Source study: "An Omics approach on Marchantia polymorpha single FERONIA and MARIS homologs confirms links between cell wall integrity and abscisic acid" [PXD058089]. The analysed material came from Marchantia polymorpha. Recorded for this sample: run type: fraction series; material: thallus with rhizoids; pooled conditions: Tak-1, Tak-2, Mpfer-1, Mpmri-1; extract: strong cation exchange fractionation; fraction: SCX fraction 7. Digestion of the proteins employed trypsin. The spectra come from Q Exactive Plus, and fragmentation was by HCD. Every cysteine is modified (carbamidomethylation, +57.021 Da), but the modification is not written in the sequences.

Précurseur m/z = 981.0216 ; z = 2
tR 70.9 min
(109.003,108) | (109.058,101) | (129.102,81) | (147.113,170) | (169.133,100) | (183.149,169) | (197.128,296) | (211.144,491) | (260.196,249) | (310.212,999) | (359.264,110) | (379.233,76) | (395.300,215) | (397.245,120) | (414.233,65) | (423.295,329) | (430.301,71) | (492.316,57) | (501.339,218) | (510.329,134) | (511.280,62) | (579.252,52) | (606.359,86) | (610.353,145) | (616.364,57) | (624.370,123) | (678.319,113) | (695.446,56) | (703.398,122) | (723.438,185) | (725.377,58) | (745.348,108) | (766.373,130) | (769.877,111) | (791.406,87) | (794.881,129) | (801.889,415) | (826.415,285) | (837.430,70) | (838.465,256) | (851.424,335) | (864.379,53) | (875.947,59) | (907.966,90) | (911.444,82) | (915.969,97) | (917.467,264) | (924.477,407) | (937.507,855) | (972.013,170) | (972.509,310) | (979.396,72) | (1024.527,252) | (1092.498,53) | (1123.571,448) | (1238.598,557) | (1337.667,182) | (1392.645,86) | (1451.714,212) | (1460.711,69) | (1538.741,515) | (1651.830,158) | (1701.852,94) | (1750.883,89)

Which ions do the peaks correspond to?
129.102 is y1-H2O+, 147.113 is y1+, 169.133 is int. PV-CO, 183.149 is a2+, 197.128 is int. PV, 211.144 is b2+, 260.196 is y2+, 310.212 is b3+, 359.264 is y3+, 395.300 is a4+, 397.245 is int. PVIS, 414.233 is int. VISN, 423.295 is b4+, 430.301 is y4+, 492.316 is b5-H2O+, 501.339 is y5+, 510.329 is b5+, 579.252 is int. PHSDAA, 606.359 is b6-H2O+, 610.353 is int. PVISNV, 616.364 is y6+, 624.370 is b6+, 695.446 is a7+, 703.398 is y7+, 723.438 is b7+, 766.373 is b15++, 769.877 is y15++, 801.889 is b16++, 826.415 is y16++, 838.465 is b8+, 851.424 is b17++, 875.947 is y17++, 907.966 is b18++, 915.969 is y18-NH3++, 924.477 is y18++, 937.507 is y9+, 972.013 is precursor-H2O++, 972.509 is precursor-NH3++, 1024.527 is b10+, 1123.571 is y11+, 1238.598 is y12+, 1337.667 is y13+, 1451.714 is y14+, 1460.711 is b14+, 1538.741 is y15+, 1651.830 is y16+, 1701.852 is b17+, 1750.883 is y17+

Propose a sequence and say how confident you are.
IPVISNVDGEPHSDAAVIK
How sure: 99%

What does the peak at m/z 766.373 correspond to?
Peak m/z 766.373 -> b15++: the first 15 residues (IPVISNVDGEPHSDA), charge 2+.

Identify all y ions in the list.
y1, y2, y3, y4, y5, y6, y7, y9, y11, y12, y13, y14, y15, y16, y17 and y18.

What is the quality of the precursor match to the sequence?
Theoretical m/z = 981.0206, thus error = +1.1 ppm.

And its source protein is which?
Malonyl-CoA:ACP transacylase (MAT) domain-containing protein (AXG93_2550s1400, A0A176VNC4), residues 315 to 333; the same sequence is also encoded elsewhere (other genes: 1).